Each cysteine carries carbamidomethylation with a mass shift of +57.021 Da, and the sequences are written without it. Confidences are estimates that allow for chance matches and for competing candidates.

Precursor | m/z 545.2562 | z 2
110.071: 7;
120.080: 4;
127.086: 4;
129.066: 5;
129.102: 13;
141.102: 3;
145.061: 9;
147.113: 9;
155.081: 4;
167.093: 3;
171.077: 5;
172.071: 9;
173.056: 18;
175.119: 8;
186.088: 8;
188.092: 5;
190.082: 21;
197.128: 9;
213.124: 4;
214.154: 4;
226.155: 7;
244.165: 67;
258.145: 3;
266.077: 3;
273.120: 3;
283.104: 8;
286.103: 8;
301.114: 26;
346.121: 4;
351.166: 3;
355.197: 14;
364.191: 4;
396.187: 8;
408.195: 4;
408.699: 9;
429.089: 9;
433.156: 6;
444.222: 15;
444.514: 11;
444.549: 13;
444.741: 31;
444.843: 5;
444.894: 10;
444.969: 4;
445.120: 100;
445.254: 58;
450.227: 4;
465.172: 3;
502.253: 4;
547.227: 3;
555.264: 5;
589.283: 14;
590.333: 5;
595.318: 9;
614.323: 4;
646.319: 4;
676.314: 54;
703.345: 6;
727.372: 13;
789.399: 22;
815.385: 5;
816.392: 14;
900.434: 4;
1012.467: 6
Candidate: DGQERNWGK [85%]; alternatively none of these [15%]
Elemental formula: C45H68N16O16; Theoretical neutral mass: 1088.4999 Da; Intensity explained: 15%; Bonds covered: 3 of 8; Protein: Isoform 3 of Peptidyl-prolyl cis-trans isomerase E (PPIE, Q9UNP9-3); Location: 297-305; Organism: Homo sapiens; Measured neutral mass: 1088.498 Da; Order not shown by the fragments: D1-G2, E4-G8
Labelled peaks:
- 301.11: b3
- 789.40: y6
- 173.06: b2
- 129.10: y1-H2O
- 147.11: y1
- 145.06: a2
- 283.10: b3-H2O
- 450.23: y7-H2O^2+
- 900.43: y7-NH3
- 273.12: a3

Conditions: The sample comes from Homo sapiens. The proteins had been digested by trypsin. Precursors were fragmented using HCD; instrument: LTQ.